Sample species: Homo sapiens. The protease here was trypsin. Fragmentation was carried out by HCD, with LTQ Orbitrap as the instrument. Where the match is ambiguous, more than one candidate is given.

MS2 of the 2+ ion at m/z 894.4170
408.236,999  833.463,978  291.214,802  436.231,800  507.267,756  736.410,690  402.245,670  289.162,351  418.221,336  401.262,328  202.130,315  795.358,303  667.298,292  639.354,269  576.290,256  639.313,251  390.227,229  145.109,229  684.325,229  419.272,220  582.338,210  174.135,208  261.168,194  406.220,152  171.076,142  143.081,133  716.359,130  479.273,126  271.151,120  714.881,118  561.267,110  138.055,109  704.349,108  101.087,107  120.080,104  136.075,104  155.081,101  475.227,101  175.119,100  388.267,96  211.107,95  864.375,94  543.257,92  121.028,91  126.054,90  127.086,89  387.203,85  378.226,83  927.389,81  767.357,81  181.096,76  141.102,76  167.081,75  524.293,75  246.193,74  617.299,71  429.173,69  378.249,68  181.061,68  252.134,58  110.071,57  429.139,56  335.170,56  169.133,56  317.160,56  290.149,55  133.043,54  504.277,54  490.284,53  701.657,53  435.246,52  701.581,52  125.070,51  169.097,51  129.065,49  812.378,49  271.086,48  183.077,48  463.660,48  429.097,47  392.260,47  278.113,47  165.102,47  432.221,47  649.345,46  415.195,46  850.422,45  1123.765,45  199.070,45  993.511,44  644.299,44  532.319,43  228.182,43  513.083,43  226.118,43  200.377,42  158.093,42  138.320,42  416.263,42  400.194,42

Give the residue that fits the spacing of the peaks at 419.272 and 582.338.
The difference is 163.066, which corresponds to tyrosine (Y), residue mass 163.063.

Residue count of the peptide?
Residues: 13.

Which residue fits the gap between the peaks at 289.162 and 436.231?
The residue mass of phenylalanine (F) is 147.068, which matches the gap of 147.069.

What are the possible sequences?
- (itraq4)-GSFAC(cam)QC(cam)PPGYQK(itraq4), secure, 99%

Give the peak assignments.
291.21: y1; 419.27: y2; 582.34: y3; 639.35: y4; 736.41: y5; 833.46: y6; 202.13: b1; 289.16: b2; 436.23: b3; 507.27: b4; 667.30: b5; 795.36: b6; 401.26: y2-H2O; 402.25: y2-NH3; 271.15: b2-H2O; 418.22: b3-H2O; 174.14: a1; 261.17: a2; 408.24: a3; 479.27: a4; 767.36: a6; 127.09: int. PG-CO; 155.08: int. PG; 252.13: int. PPG; 415.20: int. PPGY; 543.26: int. PPGYQ; 120.08: F immonium; 133.04: C(cam) immonium; 136.08: Y immonium; 145.11: intact tag

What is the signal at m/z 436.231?
The identity of the m/z 436.231 peak is b3: the first 3 residues (GSF), charge 1+.

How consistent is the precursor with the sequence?
Theory gives m/z 894.4260; the error is then -10.1 ppm.

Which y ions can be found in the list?
y1, y2, y3, y4, y5 and y6.

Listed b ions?
b1, b2, b3, b4, b5 and b6.